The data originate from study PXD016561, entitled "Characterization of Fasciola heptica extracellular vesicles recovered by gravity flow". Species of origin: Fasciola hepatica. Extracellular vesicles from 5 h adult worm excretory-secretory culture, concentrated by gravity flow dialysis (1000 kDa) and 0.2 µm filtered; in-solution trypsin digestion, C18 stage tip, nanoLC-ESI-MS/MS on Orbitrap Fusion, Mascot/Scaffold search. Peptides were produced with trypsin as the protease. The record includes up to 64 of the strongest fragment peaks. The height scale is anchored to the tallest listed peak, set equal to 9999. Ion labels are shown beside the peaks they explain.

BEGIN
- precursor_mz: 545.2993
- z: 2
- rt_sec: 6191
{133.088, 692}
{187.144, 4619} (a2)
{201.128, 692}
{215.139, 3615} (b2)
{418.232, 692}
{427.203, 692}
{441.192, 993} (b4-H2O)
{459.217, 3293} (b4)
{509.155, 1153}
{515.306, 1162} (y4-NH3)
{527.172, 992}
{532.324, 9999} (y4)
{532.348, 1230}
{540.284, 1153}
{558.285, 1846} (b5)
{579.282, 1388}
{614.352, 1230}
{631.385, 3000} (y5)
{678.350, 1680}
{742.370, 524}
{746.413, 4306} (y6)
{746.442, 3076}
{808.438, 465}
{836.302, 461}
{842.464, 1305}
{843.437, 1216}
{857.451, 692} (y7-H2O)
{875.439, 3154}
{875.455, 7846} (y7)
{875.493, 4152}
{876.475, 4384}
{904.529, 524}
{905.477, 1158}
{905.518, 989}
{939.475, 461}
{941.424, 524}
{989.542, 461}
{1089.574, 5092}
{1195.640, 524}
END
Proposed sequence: TLEDVPFLR (99%)
Mods: none; Molecular formula: C50H80N12O15; Precursor error: -2.3 ppm; Matched intensity: 51%; Cleavages seen: 4 of 8; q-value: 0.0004; Measured neutral mass: 1088.584 Da; Residues the ladder does not order: T1-L2, P6-R9